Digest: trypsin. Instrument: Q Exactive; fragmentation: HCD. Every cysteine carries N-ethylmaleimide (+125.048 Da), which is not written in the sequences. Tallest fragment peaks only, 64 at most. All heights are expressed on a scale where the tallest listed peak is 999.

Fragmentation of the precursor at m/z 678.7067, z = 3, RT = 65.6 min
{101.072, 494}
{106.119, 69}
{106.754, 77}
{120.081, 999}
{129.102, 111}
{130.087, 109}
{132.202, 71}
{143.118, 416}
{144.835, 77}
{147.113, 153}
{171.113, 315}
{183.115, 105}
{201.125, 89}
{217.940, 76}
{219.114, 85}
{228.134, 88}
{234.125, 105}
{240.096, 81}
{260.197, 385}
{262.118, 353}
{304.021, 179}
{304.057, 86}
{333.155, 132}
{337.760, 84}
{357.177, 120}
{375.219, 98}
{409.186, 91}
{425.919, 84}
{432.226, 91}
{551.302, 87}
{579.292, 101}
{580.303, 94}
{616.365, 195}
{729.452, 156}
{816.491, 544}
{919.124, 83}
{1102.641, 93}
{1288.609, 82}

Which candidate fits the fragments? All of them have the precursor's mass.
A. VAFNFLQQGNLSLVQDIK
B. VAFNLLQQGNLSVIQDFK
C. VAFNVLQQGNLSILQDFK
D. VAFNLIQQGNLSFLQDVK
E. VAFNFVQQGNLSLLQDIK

E; VAFNFVQQGNLSLLQDIK. Matches (b and y ions) = 6 for A, 4 for B, 3 for C, 4 for D and 9 for E.

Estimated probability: 99%
Ion assignments: 101.072 immonium Q, 120.081 immonium F, 129.102 y1-H2O, 130.087 y1-NH3, 143.118 a2, 147.113 y1, 171.113 b2, 201.125 int. LS, 219.114 int. AF, 228.134 int. VQ, 234.125 int. FN-CO, 260.197 y2, 262.118 int. FN, 333.155 int. AFN, 357.177 int. LQD, 375.219 y3, 409.186 int. FNF, 432.226 b4, 579.292 b5, 616.365 y5, 729.452 y6, 816.491 y7